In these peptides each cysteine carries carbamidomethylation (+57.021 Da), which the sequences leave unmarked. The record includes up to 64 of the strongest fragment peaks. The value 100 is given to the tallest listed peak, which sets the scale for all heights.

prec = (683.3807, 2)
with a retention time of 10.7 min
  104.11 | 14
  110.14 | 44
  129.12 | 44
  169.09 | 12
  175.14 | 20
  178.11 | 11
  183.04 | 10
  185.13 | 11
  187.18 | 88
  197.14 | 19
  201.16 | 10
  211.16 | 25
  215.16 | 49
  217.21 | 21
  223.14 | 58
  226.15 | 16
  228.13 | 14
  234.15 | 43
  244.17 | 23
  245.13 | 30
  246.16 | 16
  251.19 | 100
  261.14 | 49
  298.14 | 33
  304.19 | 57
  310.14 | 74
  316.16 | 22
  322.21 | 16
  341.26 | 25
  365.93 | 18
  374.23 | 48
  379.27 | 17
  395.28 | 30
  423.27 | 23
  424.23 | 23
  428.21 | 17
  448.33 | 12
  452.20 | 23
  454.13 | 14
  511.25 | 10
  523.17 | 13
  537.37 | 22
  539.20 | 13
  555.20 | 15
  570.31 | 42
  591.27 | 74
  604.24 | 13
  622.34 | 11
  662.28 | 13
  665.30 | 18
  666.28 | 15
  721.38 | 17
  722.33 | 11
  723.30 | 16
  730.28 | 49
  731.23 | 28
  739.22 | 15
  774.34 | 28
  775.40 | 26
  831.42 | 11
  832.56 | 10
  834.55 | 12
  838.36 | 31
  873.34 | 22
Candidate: HLAPDQIPFISK
Estimated confidence: 0.99
Molecular formula: C64H100N16O17 | Calculated monoisotopic mass: 1364.7452 Da | Error: +1.2 ppm | Intensity explained: 25% | Bonds covered: 5 of 11 | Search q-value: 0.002 | Order not fixed by the main ion series: H1-L2, P4-Q6, P8-I10, S11-K12
Matched peaks:
251.19 → b_2
591.27 → y_5
223.14 → a_2
304.19 → b_3-H2O
129.12 → y_1-H2O
234.15 → y_2
217.21 → y_2-NH3
322.21 → b_3
662.28 → b_6

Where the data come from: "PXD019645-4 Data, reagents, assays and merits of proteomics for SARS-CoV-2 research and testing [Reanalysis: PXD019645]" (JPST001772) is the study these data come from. Cleaved with trypsin. Instrument | Orbitrap Fusion Lumos. Fragment m/z values are accurate only to about 0.5.